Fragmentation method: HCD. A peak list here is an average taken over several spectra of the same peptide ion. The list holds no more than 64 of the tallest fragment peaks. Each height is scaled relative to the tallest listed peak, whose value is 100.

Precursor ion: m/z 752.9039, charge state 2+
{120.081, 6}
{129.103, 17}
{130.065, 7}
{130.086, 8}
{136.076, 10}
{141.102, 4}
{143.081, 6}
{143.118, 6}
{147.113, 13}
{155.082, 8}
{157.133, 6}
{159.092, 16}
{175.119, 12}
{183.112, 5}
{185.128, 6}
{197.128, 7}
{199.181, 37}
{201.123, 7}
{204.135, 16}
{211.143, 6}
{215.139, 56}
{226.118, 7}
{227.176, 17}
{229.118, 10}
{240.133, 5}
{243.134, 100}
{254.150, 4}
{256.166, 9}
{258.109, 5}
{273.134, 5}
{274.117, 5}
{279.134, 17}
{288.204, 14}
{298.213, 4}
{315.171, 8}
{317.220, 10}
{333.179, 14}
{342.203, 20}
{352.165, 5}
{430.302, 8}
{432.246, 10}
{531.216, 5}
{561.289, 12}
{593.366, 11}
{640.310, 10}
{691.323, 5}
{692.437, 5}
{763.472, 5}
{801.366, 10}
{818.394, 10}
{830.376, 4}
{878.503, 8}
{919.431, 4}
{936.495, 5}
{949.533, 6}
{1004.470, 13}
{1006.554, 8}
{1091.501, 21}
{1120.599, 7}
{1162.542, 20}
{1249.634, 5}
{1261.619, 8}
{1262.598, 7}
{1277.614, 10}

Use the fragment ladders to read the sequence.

In neutral form, the 2+ precursor at m/z 752.9039 has a mass of 1503.793 Da.

Take water plus a proton (19.018) as the start and read the y series from the C-terminus:
y1 147.113: +128.095 = K
y3 317.220: +170.107 = possibly A + V, or G + L/I
y4 430.302: +113.082 = L/I
y5 593.366: +163.064 = Y
y6 692.437: +99.071 = V
y7 763.472: +71.035 = A
y8 878.503: +115.031 = D
y9 949.533: +71.030 = A
y10 1006.554: +57.021 = G
y11 1120.599: +114.045 = N
y12 1249.634: +129.035 = E
From the final y ion to the full peptide (MH+): 255.17 = possibly R + V

Reading from the N-terminal end, the b series starts at a proton (1.007):
b2 143.081: +142.074 = a mass that would fit A + A
b3 256.166: +113.085 = L/I

Together the steps give <142.074>LENGADAVYL<170.107>K, with each open stretch written as its mass. Mass does not tell L from I, so L stands for either.

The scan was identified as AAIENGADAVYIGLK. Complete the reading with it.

- AA: calculated 142.074, observed 142.074
- GL: calculated 170.106, observed 170.107
The peptide's calculated mass is 1503.793 Da.

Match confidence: confident
Fragment ions:
y1: 147.11
y3: 317.22
y4: 430.30
y5: 593.37
y6: 692.44
y7: 763.47
y8: 878.50
y9: 949.53
y10: 1006.55
y11: 1120.60
y12: 1249.63
b2: 143.08
b3: 256.17
y1-H2O: 129.10
y1-NH3: 130.09
imm Y: 136.08